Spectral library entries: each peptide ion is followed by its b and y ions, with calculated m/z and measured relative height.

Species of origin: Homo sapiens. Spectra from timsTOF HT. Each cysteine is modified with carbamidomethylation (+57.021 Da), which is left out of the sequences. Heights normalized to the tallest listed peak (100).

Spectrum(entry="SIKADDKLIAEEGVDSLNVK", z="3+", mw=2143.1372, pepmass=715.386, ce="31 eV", peaks={560.340: (58, "y5"), 675.367: (41, "y6"), 735.396: (57, "b14(2+)"), 831.457: (55, "y8"), 892.967: (100, "b17(2+)"), 960.500: (46, "y9"), 1089.542: (48, "y10"), 1160.579: (32, "y11")})

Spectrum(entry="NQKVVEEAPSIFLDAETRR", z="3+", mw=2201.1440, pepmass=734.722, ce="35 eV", peaks={243.109: (66, "b2"), 430.733: (60, "y7(2+)"), 470.272: (33, "b4"), 569.341: (18, "b5"), 632.347: (23, "y5"), 688.370: (55, "y12(2+)"), 698.383: (23, "b6"), 817.413: (25, "y14(2+)"), 860.458: (35, "y7"), 866.947: (100, "y15(2+)"), 916.481: (62, "y16(2+)"), 980.529: (42, "y17(2+)")})

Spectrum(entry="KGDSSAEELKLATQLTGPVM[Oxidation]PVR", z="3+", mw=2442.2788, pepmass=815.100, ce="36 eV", peaks={615.322: (91, "b12(2+)"), 714.397: (50, "y6"), 771.418: (30, "y7"), 786.417: (65, "b15(2+)"), 820.482: (28, "y15(2+)"), 865.452: (100, "b17(2+)"), 872.466: (55, "y8"), 985.550: (48, "y9"), 1037.030: (24, "b20(2+)"), 1113.609: (18, "y10")})

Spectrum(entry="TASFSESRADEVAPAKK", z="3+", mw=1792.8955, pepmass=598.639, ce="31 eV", peaks={433.704: (90, "b8(2+)"), 443.298: (60, "y4"), 514.335: (34, "y5"), 591.257: (56, "b11(2+)"), 613.403: (42, "y6"), 694.362: (44, "y13(2+)"), 742.446: (40, "y7"), 767.897: (41, "y14(2+)"), 811.413: (100, "y15(2+)"), 846.931: (27, "y16(2+)"), 928.510: (19, "y9")})

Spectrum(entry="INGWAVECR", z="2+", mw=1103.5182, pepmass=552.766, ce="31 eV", peaks={335.150: (71, "y2"), 464.192: (18, "y3"), 563.261: (99, "y4"), 634.298: (100, "y5"), 820.377: (27, "y6"), 877.398: (23, "y7"), 991.441: (41, "y8")})

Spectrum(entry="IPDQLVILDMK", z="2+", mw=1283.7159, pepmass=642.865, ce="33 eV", peaks={278.153: (48, "y2"), 454.230: (34, "b4"), 506.264: (51, "y4"), 567.314: (49, "b5"), 619.348: (43, "y5"), 666.382: (46, "b6"), 718.417: (76, "y6"), 831.501: (31, "y7"), 959.559: (46, "y8"), 1007.577: (38, "b9"), 1074.586: (42, "y9"), 1171.639: (100, "y10")})

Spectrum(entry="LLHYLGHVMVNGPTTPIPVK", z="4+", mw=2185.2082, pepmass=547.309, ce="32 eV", peaks={417.735: (100, "b7(2+)"), 467.269: (75, "b8(2+)"), 553.371: (44, "y5"), 639.345: (45, "b11(2+)"), 654.419: (46, "y6"), 834.462: (29, "b7"), 933.531: (32, "b8")})

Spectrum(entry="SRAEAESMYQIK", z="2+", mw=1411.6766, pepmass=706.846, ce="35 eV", peaks={644.300: (67, "b6"), 731.332: (70, "b7"), 862.372: (86, "b8"), 1025.436: (30, "b9"), 1153.494: (92, "b10"), 1169.551: (100, "y10"), 1266.578: (44, "b11")})

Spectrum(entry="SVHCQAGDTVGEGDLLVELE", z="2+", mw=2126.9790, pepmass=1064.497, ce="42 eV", peaks={390.187: (37, "y3"), 489.255: (50, "y4"), 683.293: (84, "b6"), 887.472: (44, "y8"), 956.389: (53, "b9"), 1016.515: (87, "y9"), 1055.458: (46, "b10"), 1241.521: (52, "b12"), 1445.701: (100, "y14")})

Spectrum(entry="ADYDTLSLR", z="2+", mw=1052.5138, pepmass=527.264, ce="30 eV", peaks={375.235: (34, "y3"), 488.319: (39, "y4"), 589.367: (100, "y5"), 704.394: (86, "y6"), 867.457: (61, "y7"), 982.484: (49, "y8")})

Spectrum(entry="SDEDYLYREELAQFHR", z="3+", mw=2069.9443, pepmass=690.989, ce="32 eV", peaks={203.066: (21, "b2"), 294.156: (69, "y4(2+)"), 332.109: (32, "b3"), 386.217: (32, "y6(2+)"), 447.136: (65, "b4"), 459.246: (35, "y3"), 586.249: (93, "b9(2+)"), 587.305: (57, "y4"), 593.310: (68, "y9(2+)"), 610.199: (51, "b5"), 658.342: (81, "y5"), 674.841: (86, "y10(2+)"), 723.283: (67, "b6"), 731.383: (100, "y11(2+)"), 771.426: (29, "y6"), 812.915: (65, "y12(2+)"), 870.429: (99, "y13(2+)"), 900.469: (40, "y7"), 934.950: (83, "y14(2+)"), 992.463: (37, "y15(2+)"), 1029.511: (29, "y8"), 1300.533: (89, "b10")})

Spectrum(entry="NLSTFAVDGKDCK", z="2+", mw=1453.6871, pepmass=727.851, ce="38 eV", peaks={228.134: (64, "b2"), 307.143: (63, "y2"), 315.166: (70, "b3"), 416.214: (86, "b4"), 422.170: (94, "y3"), 563.282: (61, "b5"), 607.287: (64, "y5"), 722.314: (42, "y6"), 821.382: (60, "y7"), 892.419: (100, "y8"), 1039.488: (92, "y9"), 1140.535: (67, "y10"), 1148.558: (39, "b11"), 1227.567: (90, "y11")})

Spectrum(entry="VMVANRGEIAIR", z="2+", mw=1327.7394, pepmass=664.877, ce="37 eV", peaks={472.324: (44, "y4"), 658.388: (83, "y6"), 671.366: (100, "b6"), 857.430: (35, "b8"), 970.514: (66, "b9"), 1041.551: (33, "b10"), 1154.635: (50, "b11")})